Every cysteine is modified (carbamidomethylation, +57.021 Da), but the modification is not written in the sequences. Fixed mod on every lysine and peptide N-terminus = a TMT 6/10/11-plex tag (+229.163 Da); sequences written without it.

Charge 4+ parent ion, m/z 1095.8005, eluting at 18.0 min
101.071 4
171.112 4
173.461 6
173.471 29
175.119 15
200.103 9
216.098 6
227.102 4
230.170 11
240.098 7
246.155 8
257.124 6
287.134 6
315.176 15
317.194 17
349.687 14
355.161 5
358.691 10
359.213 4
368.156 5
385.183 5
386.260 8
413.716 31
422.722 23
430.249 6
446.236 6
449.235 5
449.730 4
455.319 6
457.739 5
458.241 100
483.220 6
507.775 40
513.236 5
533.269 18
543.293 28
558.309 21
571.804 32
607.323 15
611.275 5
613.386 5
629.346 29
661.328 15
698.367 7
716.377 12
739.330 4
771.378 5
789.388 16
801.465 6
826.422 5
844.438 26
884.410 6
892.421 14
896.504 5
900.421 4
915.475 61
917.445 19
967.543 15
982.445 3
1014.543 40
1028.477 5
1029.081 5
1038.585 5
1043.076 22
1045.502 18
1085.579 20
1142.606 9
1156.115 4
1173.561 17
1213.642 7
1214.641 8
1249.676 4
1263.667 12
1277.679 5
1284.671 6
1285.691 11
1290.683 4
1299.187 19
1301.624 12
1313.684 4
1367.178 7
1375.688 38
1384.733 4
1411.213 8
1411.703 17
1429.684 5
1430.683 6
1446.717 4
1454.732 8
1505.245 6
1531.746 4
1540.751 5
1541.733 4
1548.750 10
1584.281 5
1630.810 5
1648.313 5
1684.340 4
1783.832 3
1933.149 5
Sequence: EAQASQAVAGAASTSAPKPESQAPEQQQQQQQQSEAAR
Estimated confidence: 0.99
Modifications: only the fixed ones
Intensity explained: 60%
Bonds covered: 32 of 37
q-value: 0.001
Protein's organism: Chaetomium thermophilum
Stretches of unproven order: P17-K18, P19-E20, S21-Q22, P24-Q26
Peak annotations: 915.475 [b7], 1014.543 [b8], 1375.688 [y22 2+], 629.346 [b4], 844.438 [b6], 1043.076 [b18 2+], 558.309 [b3], 1085.579 [b9], 1299.187 [b23 2+], 917.445 [y8], 533.269 [y5], 1045.502 [y9], 1173.561 [y10], 1411.703 [y23 2+ isotope], 317.194 [y3], 789.388 [y7], 661.328 [y6], 175.119 [y1], 892.421 [y15 2+], 1263.667 [b22 2+], 716.377 [b5], 1301.624 [y11], 230.170 [tag ion], 1548.750 [y26 2+], 200.103 [internal AQ], 1142.606 [b10], 1411.213 [y23 2+], 1454.732 [y24 2+], 246.155 [y2], 1214.641 [b11 isotope], 1367.178 [y22-NH3 2+], 698.367 [b5-H2O], 1213.642 [b11], 1430.683 [y12 isotope], 257.124 [internal QQ], 455.319 [internal PK], 446.236 [y4], 287.134 [internal QAS], 430.249 [b2], 1284.671 [b12], 483.220 [internal PEQQ], 1505.245 [y25 2+], 216.098 [internal SQ], 1630.810 [b16], 355.161 [internal PEQ], 1584.281 [y27 2+], 385.183 [internal QQQ], 896.504 [internal PKPESQ], 611.275 [internal PEQQQ], 771.378 [y7-H2O], 1648.313 [y29 2+], 1429.684 [y12], 613.386 [internal SAPK], 826.422 [b6-H2O], 1028.477 [y9-NH3], 101.071 [immonium Q], 1156.115 [b20 2+], 359.213 [b1], 227.102 [internal PE], 171.112 [internal AV], 1290.683 [b23-NH3 2+], 900.421 [y8-NH3], 1783.832 [y15]

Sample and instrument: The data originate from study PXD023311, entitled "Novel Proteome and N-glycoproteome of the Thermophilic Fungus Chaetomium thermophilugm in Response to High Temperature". Sample source (organism): Thermochaetoides thermophila. Conditions of this sample: strain: CGMCC 3.17990; material: mycelium; medium: CCM medium; time: 3 days growth; temperature: 30, 50 and 55 °C mixed in one TMT set; fraction: 3. The sample was digested using trypsin. MS instrument: Q Exactive Plus | fragmentation: HCD.